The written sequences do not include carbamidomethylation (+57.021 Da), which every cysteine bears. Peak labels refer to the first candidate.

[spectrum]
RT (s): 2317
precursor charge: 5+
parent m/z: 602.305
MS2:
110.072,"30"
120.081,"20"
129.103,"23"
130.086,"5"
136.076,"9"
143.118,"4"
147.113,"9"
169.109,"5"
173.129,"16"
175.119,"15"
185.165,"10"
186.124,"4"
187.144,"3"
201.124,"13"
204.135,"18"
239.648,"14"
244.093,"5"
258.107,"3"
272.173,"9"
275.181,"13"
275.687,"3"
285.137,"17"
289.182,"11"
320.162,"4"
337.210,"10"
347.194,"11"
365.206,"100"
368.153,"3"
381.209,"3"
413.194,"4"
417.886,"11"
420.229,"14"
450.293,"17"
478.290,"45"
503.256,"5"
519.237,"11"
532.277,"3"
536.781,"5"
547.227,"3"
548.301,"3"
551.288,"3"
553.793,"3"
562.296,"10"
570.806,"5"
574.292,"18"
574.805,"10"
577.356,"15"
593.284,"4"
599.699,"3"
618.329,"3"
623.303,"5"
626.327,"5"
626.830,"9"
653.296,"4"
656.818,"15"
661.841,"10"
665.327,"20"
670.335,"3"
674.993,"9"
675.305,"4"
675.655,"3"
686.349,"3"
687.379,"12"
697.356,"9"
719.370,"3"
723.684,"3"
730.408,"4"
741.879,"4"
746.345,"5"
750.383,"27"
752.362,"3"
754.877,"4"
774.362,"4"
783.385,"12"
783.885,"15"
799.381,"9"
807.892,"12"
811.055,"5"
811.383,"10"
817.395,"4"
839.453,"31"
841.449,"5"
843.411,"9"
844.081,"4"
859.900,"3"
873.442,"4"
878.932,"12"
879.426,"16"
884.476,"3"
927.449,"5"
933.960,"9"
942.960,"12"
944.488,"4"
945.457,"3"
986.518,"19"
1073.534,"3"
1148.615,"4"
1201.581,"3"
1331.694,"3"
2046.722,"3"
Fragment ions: y1 = 147.11 | y2 = 204.14 | y5 = 532.28 | y8 = 944.49 | y9++ = 536.78 | y10 = 1201.58 | y11++ = 665.33 | y13++ = 750.38 | y14++ = 807.89 | y15++ = 843.41 | y16++ = 878.93 | y17++ = 942.96 | y19+++ = 723.68 | y21+++ = 811.06 | y22+++ = 844.08 | y24+++ = 927.45 | b3 = 365.21 | b4 = 478.29 | b4++ = 239.65 | b5 = 577.36 | b5++ = 289.18 | b7 = 839.45 | b7++ = 420.23 | b8 = 986.52 | b9++ = 562.30 | b10++ = 626.33 | b10+++ = 417.89 | b11++ = 661.84 | b12++ = 697.36 | b13++ = 754.88 | b14++ = 783.39 | y1-H2O = 129.10 | y1-NH3 = 130.09 | y2-H2O = 186.12 | y11-NH3++ = 656.82 | y13-NH3++ = 741.88 | y14-NH3++ = 799.38 | y17-H2O++ = 933.96 | b3-H2O = 347.19 | a3 = 337.21 | a4 = 450.29 | ADG internal = 244.09 | QE internal = 258.11 | FH internal = 285.14 | FHQ internal = 413.19 | FDFH internal = 547.23 | Imm-H = 110.07 | Imm-F = 120.08 | b14++ M+1 = 783.89 | y21+++ M+1 = 811.38 | y16++ M+1 = 879.43
Leading candidate: RAHIVFDFHQAADGIQEQQRQEQAGK
Reliability: very high, 99%
Mods: none
Elemental formula: C129H199N43O41
Theoretical neutral mass: 3006.4809 Da
Share of listed intensity explained: 71%
Backbone bonds with an ion: 19 of 25
Taxon: Homo sapiens
Measured neutral mass: 3006.489 Da

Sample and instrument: The origin of the sample is Homo sapiens. These are HCD spectra.